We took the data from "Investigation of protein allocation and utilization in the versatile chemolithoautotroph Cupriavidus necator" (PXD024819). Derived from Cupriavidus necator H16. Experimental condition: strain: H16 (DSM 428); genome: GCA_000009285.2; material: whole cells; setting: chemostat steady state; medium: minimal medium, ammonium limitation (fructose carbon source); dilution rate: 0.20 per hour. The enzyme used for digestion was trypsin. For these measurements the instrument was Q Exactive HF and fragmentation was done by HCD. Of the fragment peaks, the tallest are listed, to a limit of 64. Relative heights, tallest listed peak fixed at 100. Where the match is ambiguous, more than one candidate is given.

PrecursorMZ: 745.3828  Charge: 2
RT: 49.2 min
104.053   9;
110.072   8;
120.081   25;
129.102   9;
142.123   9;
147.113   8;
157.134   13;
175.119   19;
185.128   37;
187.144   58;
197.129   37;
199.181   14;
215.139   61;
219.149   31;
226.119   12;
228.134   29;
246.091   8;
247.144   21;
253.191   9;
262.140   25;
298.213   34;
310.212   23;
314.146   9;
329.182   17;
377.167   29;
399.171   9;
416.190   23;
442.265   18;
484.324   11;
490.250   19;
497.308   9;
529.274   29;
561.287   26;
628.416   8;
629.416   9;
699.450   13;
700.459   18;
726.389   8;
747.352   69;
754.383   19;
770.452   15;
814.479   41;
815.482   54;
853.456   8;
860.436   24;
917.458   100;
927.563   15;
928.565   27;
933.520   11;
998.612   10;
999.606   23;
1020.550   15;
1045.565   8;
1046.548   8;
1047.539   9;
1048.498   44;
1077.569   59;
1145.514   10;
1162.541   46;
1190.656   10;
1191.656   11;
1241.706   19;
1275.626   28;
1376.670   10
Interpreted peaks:
y1 147.113
y2 262.140
y3 377.167
y4 490.250
y5 561.287
y7 747.352
y8 860.436
y9 917.458
y10 1048.498
y11 1162.541
y12 1275.626
y13 1376.670
b2 215.139
b4 442.265
y1-H2O 129.102
y11-NH3 1145.514
b2-H2O 197.129
b3-H2O 310.212
b7-NH3 726.389
a2 187.144
int(AI-CO) 157.134
int(AI) 185.128
int(LN) 228.134
int(NM) 246.091
int(TLN) 329.182
M immonium 104.053
ID: ITLNMGLGEAIN[Deamidated]DK, firm, 99%
Mods: deamidation on N12 | Formula: C63H108N16O23S | Explained intensity: 53% | Cleavages seen: 12 of 13 | Organism: Cupriavidus necator | Precursor neutral mass: 1488.751 Da